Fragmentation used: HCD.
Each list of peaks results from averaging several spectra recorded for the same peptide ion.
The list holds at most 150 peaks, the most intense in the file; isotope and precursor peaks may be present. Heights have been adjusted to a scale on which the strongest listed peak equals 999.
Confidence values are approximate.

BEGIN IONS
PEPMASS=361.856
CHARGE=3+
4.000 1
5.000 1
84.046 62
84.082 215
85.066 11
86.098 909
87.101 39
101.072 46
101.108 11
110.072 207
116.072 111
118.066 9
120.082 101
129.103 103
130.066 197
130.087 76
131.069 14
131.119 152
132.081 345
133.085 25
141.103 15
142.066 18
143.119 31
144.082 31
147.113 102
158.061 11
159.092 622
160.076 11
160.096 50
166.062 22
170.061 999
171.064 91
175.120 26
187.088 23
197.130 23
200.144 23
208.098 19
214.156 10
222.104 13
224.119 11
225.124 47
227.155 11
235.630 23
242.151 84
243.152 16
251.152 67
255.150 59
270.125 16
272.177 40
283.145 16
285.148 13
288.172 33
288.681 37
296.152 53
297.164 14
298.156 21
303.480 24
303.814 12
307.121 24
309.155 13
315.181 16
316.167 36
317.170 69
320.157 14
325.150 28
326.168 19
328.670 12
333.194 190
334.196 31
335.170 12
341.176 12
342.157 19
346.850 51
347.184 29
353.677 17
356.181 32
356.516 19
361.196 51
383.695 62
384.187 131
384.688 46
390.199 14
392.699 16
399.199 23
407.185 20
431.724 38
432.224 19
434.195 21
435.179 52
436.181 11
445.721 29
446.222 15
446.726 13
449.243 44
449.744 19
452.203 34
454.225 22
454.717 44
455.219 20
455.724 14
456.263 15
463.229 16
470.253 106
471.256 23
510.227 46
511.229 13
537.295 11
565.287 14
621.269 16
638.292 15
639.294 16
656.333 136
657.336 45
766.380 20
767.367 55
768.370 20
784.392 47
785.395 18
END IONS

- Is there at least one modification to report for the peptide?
  No.

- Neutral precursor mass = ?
  In daltons, 1082.546, from (m/z − 1.00728) × 3.

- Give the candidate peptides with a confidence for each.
  WLQWHWK
Confidence: 99%

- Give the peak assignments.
  immonium Q-NH3 = 84.046, immonium K-NH3 = 84.082, immonium L/I = 86.098, immonium L/I iso1 = 87.101, immonium Q = 101.072, immonium K = 101.108, immonium H = 110.072, y1-H2O = 129.103, y1-NH3 = 130.087, y1 = 147.113, immonium W = 159.092, immonium W iso1 = 160.096, internal LQ-CO = 214.156, y3++ = 235.630, internal LQ = 242.151, internal LQ iso1 = 243.152, a2 = 272.177, y2-H2O = 315.181, y2-NH3 = 316.167, y4-NH3++ = 320.157, y4++ = 328.670, y2 = 333.194, y2 iso1 = 334.196, prec-NH3+++ = 356.181, prec-NH3+++ iso1 = 356.516, y5-NH3++ = 384.187, y5-NH3++ iso1 = 384.688, y5++ = 392.699, y6++ = 449.243, y6++ iso1 = 449.744, internal QWH = 452.203, y3 = 470.253, y3 iso1 = 471.256, internal WHW = 510.227, internal WHW iso1 = 511.229, internal LQWH = 565.287, internal QWHW = 638.292, y4 = 656.333, y4 iso1 = 657.336, y5-NH3 = 767.367, y5-NH3 iso1 = 768.370, y5 = 784.392, y5 iso1 = 785.395

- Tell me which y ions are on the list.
  y1, y2, y3, y4, y5 and y6.

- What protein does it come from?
  Formate dehydrogenase, nitrate-inducible, major subunit (fdnG, P24183), residues 632 to 638 (not unique: other genes encoding it, 1).

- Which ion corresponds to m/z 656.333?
  The peak at m/z 656.333 comes from y4, that is, the last 4 residues (WHWK), charge 1+.